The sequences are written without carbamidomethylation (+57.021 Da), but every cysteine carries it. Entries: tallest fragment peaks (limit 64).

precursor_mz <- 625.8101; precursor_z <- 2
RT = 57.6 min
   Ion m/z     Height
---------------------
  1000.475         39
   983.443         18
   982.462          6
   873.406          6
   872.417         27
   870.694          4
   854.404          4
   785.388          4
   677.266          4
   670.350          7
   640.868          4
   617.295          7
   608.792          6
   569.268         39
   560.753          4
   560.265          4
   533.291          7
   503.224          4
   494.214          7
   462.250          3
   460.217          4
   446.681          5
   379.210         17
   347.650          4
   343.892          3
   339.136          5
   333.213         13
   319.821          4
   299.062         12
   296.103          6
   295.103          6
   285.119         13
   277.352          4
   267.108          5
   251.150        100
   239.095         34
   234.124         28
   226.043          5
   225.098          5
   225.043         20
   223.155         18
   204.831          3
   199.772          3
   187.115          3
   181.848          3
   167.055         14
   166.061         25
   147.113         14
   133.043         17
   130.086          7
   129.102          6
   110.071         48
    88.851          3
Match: LHQSDHAESVK
Reliability: very high
Formula: C52H83N17O19
Calculated monoisotopic mass: 1249.6051 Da
Explained intensity: 61%
Backbone bonds with an ion: 10 of 10
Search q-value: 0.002
Observed mass: 1249.606 Da
Stretches of unproven order: none
Ion assignments:
immonium H	110.071
y1-H2O	129.102
y1-NH3	130.086
y1	147.113
a2	223.155
b2	251.150
y3	333.213
b3	379.210
y4	462.250
b9-H2O++	494.214
b9++	503.224
y5	533.291
y10-H2O++	560.265
y10-NH3++	560.753
y10++	569.268
parent-NH3++	617.295
y6	670.350
y7	785.388
y8-H2O	854.404
y8	872.417
y9-H2O	982.462
y9-NH3	983.443
y9	1000.475

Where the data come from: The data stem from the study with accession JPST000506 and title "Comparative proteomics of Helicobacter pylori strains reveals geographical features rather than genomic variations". Sample conditions: organism: Helicobacter pylori. Protease for the digest: trypsin.